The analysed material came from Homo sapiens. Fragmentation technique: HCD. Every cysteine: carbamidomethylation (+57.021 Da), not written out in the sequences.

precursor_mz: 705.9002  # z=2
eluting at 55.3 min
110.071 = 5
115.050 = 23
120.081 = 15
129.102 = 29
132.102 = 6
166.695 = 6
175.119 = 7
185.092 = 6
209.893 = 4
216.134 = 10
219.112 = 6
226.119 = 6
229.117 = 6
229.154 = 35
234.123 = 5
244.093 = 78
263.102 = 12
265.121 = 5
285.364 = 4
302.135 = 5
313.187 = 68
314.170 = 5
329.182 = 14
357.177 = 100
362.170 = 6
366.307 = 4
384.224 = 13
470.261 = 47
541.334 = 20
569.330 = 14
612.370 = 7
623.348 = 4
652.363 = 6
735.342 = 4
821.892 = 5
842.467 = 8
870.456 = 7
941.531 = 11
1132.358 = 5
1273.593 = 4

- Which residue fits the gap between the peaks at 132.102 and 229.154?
  Gap: 97.052 | Match: proline (P) | Residue mass: 97.053

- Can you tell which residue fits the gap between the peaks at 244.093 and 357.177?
  Measured gap 113.084 versus residue mass 113.084: a match to leucine or isoleucine (L/I).

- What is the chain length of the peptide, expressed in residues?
  Number of residues: 13.

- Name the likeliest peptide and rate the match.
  {"(+43.01)-AELLVTEAPSKPI": "confident, 99%"}

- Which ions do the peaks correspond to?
  132.10 [y1] | 229.15 [y2] | 541.33 [y5] | 612.37 [y6] | 842.47 [y8] | 941.53 [y9] | 115.05 [b1] | 244.09 [b2] | 357.18 [b3] | 470.26 [b4] | 569.33 [b5] | 870.46 [b8] | 652.36 [b6-H2O] | 329.18 [a3] | 185.09 [internal PS] | 216.13 [internal SK] | 302.14 [internal TEA] | 313.19 [internal PSK] | 384.22 [internal APSK]

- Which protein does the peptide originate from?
  Basement membrane-specific heparan sulfate proteoglycan core protein (HSPG2, P98160), residues 1759 to 1771.

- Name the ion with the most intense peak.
  That's b3 at m/z 357.177, in other words the first 3 residues (AEL), charge 1+.

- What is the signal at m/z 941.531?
  The ion y9 accounts for m/z 941.531: the last 9 residues (VTEAPSKPI), charge 1+.